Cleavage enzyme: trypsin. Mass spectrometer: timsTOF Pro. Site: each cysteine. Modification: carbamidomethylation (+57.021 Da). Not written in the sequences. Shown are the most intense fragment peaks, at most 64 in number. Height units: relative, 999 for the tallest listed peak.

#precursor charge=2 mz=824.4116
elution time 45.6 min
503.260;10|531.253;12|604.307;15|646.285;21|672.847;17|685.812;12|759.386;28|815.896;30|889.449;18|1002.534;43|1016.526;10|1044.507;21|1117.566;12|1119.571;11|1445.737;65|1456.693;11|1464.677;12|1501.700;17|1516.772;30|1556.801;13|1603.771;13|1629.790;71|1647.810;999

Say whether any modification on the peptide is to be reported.
No modification to report.

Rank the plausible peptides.
  MATNLDIREPSCLK - 99%

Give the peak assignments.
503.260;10 [a5]|531.253;12 [b5]|604.307;15 [y5]|646.285;21 [b6]|672.847;17 [y11^2+]|685.812;12 [b12-18^2+]|759.386;28 [?]|815.896;30 [precursor-17^2+]|889.449;18 [y7]|1002.534;43 [y8]|1016.526;10 [?]|1044.507;21 [b9]|1117.566;12 [y9]|1119.571;11 [?]|1445.737;65 [y12]|1456.693;11 [?]|1464.677;12 [?]|1501.700;17 [b13]|1516.772;30 [y13]|1556.801;13 [?]|1603.771;13 [?]|1629.790;71 [?]|1647.810;999 [precursor]